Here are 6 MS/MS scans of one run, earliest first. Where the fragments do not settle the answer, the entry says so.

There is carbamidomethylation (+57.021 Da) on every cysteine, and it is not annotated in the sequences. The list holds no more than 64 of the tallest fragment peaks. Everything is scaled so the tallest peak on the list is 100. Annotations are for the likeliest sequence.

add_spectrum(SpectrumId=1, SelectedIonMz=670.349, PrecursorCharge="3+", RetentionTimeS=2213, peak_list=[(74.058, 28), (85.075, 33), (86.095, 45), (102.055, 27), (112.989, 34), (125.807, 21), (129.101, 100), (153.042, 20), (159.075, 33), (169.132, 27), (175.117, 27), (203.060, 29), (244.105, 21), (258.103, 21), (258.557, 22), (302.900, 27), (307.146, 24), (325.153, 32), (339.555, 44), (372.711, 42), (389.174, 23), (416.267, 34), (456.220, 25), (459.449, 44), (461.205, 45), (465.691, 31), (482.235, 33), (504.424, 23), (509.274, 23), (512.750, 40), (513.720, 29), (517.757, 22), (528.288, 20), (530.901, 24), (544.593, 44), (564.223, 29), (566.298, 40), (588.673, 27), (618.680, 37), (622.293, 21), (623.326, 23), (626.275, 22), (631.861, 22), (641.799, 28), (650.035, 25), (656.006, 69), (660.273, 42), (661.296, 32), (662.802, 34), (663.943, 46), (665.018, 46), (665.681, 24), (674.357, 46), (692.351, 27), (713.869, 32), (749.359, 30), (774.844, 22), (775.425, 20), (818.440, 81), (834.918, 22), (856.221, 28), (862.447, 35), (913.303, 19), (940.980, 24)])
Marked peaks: 456.220 -> y_4, 692.351 -> y_6, 749.359 -> y_7, 862.447 -> y_8, 818.440 -> y_15^2, 482.235 -> b_8^2, 517.757 -> b_9^2, 834.918 -> b_15^2, 129.101 -> y_1-H2O, 86.095 -> immonium L/I
Top candidate: SDK[Carbamyl]PHQNLAIIGHVDHGK (prob. 25%) or [Carbamyl]-SDKPHQNLAIIGHVDHGK (prob. 5%)
The site of the modification is ambiguous.

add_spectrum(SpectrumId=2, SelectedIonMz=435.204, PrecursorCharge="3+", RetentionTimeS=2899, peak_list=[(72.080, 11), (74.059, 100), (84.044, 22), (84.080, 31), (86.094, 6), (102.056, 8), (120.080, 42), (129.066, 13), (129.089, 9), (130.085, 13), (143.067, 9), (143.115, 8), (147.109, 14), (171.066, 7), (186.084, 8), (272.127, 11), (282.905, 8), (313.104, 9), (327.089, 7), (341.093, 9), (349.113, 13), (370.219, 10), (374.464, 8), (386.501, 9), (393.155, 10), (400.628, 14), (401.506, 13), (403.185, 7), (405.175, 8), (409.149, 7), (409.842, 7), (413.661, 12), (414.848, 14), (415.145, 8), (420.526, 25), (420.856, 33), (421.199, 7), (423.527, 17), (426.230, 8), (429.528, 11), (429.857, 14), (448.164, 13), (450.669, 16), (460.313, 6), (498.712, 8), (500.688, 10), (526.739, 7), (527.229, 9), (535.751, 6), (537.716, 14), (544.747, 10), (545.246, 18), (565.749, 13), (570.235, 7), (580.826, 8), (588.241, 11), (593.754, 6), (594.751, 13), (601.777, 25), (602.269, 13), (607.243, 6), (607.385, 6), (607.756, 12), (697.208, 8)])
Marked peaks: 74.059 -> y_1^2, 460.313 -> y_4, 607.385 -> y_5, 544.747 -> y_9^2, 601.777 -> y_10^2, 697.208 -> b_6, 130.085 -> y_1-NH3, 535.751 -> y_9-H2O^2, 429.528 -> precursor-NH3^3, 72.080 -> immonium V, 84.044 -> immonium E-H2O, 84.080 -> immonium K-NH3, 86.094 -> immonium L/I, 102.056 -> immonium E, 120.080 -> immonium F
Top candidate: TNAENEFVTIK with a potassium ion in place of a proton (+37.956 Da) (unlocalised) (prob. 90%)
Source protein: Keratin, type II cytoskeletal 1 (KRT1, P04264)

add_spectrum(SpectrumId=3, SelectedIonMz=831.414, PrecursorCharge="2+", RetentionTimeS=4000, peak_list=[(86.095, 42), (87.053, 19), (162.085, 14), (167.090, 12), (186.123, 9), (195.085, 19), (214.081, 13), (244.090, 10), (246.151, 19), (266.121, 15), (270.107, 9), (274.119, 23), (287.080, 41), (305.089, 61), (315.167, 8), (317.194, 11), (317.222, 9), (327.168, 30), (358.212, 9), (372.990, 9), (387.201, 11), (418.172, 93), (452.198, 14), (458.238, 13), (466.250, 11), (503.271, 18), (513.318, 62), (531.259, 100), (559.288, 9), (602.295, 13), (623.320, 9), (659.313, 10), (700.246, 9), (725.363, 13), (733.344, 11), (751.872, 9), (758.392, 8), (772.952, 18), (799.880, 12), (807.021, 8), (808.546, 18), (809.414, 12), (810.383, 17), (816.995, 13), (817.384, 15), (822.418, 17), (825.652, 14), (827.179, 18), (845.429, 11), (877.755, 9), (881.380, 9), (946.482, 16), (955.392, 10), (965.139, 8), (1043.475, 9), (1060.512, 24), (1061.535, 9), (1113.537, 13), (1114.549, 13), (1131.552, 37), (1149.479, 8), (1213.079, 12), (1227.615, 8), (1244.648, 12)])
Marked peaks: 246.151 -> y_2, 317.194 -> y_3, 513.318 -> y_5, 758.392 -> y_7, 845.429 -> y_8, 946.482 -> y_9, 1060.512 -> y_10, 1131.552 -> y_11, 1244.648 -> y_12, 305.089 -> b_2, 418.172 -> b_3, 531.259 -> b_4, 602.295 -> b_5, 817.384 -> b_7, 1043.475 -> y_10-NH3, 1113.537 -> y_11-H2O, 1114.549 -> y_11-NH3, 1227.615 -> y_12-NH3, 287.080 -> b_2-H2O, 822.418 -> precursor-H2O^2, 274.119 -> int(CL), 86.095 -> immonium L/I
Top candidate: [Carbamyl]-TCLIANTSNMPVAAR (prob. 90%)
Share of listed intensity explained: 56%
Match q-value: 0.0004
Source protein: A-type ATP synthase subunit A (atpA, I3R1D1)

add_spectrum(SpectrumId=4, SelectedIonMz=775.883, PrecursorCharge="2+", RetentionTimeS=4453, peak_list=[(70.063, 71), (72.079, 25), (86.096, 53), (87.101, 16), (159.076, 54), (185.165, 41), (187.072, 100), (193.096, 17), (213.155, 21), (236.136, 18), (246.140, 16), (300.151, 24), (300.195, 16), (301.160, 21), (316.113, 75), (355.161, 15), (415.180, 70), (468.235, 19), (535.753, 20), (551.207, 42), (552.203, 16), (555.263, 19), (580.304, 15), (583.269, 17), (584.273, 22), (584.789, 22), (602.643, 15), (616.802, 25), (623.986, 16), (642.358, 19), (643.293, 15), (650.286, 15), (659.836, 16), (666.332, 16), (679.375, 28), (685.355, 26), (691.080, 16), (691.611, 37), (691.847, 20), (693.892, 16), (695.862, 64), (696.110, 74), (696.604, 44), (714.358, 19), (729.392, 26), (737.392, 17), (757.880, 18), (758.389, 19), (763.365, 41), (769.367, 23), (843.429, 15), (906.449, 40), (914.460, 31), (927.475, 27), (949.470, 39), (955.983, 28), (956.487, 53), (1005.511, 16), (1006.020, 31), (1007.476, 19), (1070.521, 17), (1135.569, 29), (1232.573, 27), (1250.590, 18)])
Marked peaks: 551.207 -> y_4, 650.286 -> y_5, 763.365 -> y_6, 949.470 -> y_8, 1135.569 -> y_10, 1250.590 -> y_11, 187.072 -> b_2, 300.151 -> b_3, 415.180 -> b_4, 1232.573 -> y_11-H2O, 616.802 -> y_11-H2O^2, 583.269 -> b_6-H2O, 769.367 -> b_8-H2O, 159.076 -> a_2, 72.079 -> immonium V, 86.096 -> immonium L/I, 584.273 -> b_6-H2O+i
Top candidate: DALDSVSVLVDECK at M+1 (prob. 99%)
Share of listed intensity explained: 34%
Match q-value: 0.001
Source protein: DNA polymerase sliding clamp (dnaN, I3R107)

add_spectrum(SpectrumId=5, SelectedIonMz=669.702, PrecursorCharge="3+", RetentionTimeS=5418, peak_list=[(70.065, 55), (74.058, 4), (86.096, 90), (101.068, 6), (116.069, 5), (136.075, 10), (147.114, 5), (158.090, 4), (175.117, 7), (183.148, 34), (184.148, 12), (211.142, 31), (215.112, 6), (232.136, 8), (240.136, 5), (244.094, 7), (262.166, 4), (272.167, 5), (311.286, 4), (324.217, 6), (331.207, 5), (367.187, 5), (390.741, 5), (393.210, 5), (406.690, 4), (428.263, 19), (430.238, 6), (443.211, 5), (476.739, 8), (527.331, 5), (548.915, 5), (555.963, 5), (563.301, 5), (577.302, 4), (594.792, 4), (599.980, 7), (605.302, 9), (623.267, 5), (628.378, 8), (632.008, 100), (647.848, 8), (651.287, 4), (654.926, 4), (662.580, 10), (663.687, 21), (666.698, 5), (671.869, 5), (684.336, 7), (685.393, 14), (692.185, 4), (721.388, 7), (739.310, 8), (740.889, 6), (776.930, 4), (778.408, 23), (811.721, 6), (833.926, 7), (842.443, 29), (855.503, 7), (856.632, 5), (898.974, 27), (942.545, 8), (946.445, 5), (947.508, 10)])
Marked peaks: 175.117 -> y_1, 232.136 -> y_2, 331.207 -> y_3, 428.263 -> y_4, 527.331 -> y_5, 628.378 -> y_6, 685.393 -> y_7, 855.503 -> y_9, 942.545 -> y_10, 778.408 -> y_15^2, 842.443 -> y_16^2, 898.974 -> y_17^2, 947.508 -> y_18^2, 632.008 -> y_18^3, 211.142 -> b_2, 158.090 -> y_1-NH3, 215.112 -> y_2-NH3, 390.741 -> y_8-H2O^2, 833.926 -> y_16-NH3^2, 183.148 -> a_2, 663.687 -> precursor-H2O^3, 70.065 -> immonium P, 86.096 -> immonium L/I, 136.075 -> immonium Y
Top candidate: LPIQDVYTISGIGTVPVGR plus a sodium ion in place of a proton (+21.982 Da), site not determined (prob. 45%) or IPIQDVYTISGIGTVPVGR with a sodium ion in place of a proton (+21.982 Da); the site is not settled (prob. 45%)
The I/L forms fit the peaks equally well.

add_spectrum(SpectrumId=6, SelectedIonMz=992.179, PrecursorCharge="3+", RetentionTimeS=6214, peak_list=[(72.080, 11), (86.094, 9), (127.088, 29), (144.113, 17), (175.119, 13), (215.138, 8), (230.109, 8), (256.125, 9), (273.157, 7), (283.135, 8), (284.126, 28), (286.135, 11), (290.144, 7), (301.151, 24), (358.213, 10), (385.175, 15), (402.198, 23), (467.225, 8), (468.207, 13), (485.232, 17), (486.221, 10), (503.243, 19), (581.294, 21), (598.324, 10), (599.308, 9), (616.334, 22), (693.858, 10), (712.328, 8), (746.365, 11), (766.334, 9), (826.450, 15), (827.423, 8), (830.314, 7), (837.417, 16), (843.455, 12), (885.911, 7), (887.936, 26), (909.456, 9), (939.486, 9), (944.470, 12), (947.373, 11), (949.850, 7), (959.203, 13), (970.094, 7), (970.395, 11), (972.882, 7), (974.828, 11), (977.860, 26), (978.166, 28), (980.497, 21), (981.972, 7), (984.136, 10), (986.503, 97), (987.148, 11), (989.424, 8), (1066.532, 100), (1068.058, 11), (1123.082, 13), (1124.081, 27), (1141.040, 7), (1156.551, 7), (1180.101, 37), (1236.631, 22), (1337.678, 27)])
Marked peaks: 175.119 -> y_1, 909.456 -> y_7, 693.858 -> y_12^2, 837.417 -> y_15^2, 887.936 -> y_16^2, 944.470 -> y_17^2, 1066.532 -> y_19^2, 1123.082 -> y_20^2, 1180.101 -> y_21^2, 1236.631 -> y_22^2, 1337.678 -> y_24^2, 301.151 -> b_2, 402.198 -> b_3, 503.243 -> b_4, 616.334 -> b_5, 843.455 -> b_7, 283.135 -> b_2-H2O, 284.126 -> b_2-NH3, 385.175 -> b_3-NH3, 485.232 -> b_4-H2O, 486.221 -> b_4-NH3, 598.324 -> b_5-H2O, 599.308 -> b_5-NH3, 144.113 -> a_1, 273.157 -> a_2, 986.503 -> precursor-NH3^3, 215.138 -> int(TI), 358.213 -> int(LPF), 72.080 -> immonium V, 86.094 -> immonium L/I
Top candidate: K[Carbamyl]ETTINLPFITATDSGPVHLEYDLTR (prob. 40%)

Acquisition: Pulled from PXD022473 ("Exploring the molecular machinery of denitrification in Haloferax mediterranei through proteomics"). The biological source of the sample is Haloferax mediterranei ATCC 33500. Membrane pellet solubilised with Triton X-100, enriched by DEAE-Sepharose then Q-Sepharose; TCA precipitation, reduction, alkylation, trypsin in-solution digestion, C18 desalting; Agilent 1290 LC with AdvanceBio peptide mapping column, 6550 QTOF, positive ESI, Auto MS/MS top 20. Recorded for this sample: strain: R-4 (ATCC 33500); material: membrane fraction (detergent micelles); genotype: wild type; treatment: anaerobic with 50 mM nitrate (denitrifying); time: 6 days anaerobic incubation; medium: 20% salt water with 0.5% yeast extract; extract: Triton X-100 solubilised membrane proteins; method: reversed-phase peptide LC, positive ESI QTOF, Auto MS/MS. The proteins underwent trypsin digestion. For these spectra the fragmentation method was CID.